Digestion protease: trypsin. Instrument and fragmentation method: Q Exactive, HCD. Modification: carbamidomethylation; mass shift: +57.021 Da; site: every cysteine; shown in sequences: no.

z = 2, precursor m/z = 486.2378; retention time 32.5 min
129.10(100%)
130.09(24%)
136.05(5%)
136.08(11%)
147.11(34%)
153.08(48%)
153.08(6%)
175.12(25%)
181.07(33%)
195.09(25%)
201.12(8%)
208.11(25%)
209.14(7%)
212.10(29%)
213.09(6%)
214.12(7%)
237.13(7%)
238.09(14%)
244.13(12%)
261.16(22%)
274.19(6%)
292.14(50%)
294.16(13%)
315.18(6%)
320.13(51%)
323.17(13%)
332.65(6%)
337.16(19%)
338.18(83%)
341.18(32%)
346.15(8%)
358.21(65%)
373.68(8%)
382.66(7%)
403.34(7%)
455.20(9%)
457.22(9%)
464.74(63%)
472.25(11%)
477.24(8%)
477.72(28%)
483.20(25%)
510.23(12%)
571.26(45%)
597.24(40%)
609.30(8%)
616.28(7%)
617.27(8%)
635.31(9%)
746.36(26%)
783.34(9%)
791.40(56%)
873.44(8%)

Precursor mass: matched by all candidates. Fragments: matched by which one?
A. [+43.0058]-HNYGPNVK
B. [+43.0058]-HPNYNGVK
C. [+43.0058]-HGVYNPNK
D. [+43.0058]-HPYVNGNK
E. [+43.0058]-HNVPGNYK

Candidate C. Count of matched b and y ions: 3 for A, 3 for B, 9 for C, 4 for D and 3 for E.

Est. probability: 0.90
Peak identities: 129.10: y1-H2O | 358.21: y3 | 791.40: y7 | 153.08: a1 | 597.24: b5-NH3 | 147.11: y1 | 181.07: b1 | 341.18: y3-NH3 | 477.72: precursor-NH3++ | 130.09: y1-NH3 | 261.16: y2 | 337.16: b3 | 238.09: b2 | 244.13: y2-NH3 | 136.08: Y immonium | 472.25: y4 | 635.31: y5 | 477.24: precursor-H2O++